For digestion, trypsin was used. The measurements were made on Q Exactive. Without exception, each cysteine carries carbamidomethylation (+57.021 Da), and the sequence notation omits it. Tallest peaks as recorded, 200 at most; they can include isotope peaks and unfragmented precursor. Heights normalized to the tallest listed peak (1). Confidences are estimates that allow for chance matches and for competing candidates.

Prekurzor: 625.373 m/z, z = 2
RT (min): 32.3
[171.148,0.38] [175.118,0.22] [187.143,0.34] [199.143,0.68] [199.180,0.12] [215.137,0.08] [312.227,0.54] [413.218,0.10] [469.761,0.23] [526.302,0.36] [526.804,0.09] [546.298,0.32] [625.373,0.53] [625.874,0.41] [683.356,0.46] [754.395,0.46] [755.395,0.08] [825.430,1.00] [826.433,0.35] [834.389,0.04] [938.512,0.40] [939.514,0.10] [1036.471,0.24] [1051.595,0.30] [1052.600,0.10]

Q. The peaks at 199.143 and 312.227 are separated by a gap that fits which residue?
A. Delta = 113.084; match: leucine or isoleucine (L/I) (residue mass 113.084).

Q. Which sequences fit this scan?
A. VVLIAAHGNSLR
Match probability: 99%
Also possible: none found

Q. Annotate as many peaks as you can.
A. 175.118 y1 +R, 546.298 y5, 683.356 y6 +H, 754.395 y7 +A, 825.430 y8 +A, 413.218 y8^2, 938.512 y9 +I, 469.761 y9^2, 1051.595 y10 +L, 526.302 y10^2, 199.143 b2 +VV, 312.227 b3 +L, 171.148 a2, 625.373 parent^2, 526.804 y10^2 M+1, 625.874 parent^2 M+1, 755.395 y7 M+1, 826.433 y8 M+1, 939.514 y9 M+1, 1052.600 y10 M+1

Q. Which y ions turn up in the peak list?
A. y1, y5, y6, y7, y8, y9 and y10.

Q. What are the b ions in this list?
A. b2 and b3.

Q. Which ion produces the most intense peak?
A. The ion at m/z 825.430 is y8, corresponding to the last 8 residues (AAHGNSLR), charge 1+.